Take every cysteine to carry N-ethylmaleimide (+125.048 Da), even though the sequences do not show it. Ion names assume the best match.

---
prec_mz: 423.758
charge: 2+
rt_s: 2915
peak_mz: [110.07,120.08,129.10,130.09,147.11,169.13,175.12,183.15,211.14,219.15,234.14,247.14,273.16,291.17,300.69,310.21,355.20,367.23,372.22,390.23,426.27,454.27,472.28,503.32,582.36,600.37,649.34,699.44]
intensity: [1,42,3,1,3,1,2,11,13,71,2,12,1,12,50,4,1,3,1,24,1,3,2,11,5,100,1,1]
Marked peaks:
| m/z | ion |
|---|---|
| 147.11 | y1 +K |
| 234.14 | y2 +S |
| 291.17 | y3 +G |
| 390.23 | y4 +V |
| 503.32 | y5 +L |
| 600.37 | y6 +P |
| 300.69 | y6++ |
| 699.44 | y7 +V |
| 247.14 | b2 +FV |
| 129.10 | y1-H2O |
| 130.09 | y1-NH3 |
| 273.16 | y3-H2O |
| 372.22 | y4-H2O |
| 582.36 | y6-H2O |
| 219.15 | a2 |
| 183.15 | int PL-CO |
| 211.14 | int PL |
| 310.21 | int VPL |
| 367.23 | int PLVG |
| 454.27 | int PLVGS |
| 120.08 | Imm-F |
Candidate peptides:
  FVPLVGSK (99%)
Modified residues: none
Chemical formula: C41H67N9O10
Backbone bonds with an ion: 7 of 7
Measured neutral mass: 845.501 Da
Residues whose order the peaks leave open: none

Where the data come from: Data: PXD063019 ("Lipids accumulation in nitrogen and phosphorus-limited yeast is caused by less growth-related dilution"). Organisms in this study: Yarrowia lipolytica and Rhodotorula toruloides. The sample: strain: IFO0880; material: cells; method: label-free data-dependent acquisition, Orbitrap Fusion Lumos. Peptides were produced with trypsin as the protease. Ions fragmented via HCD.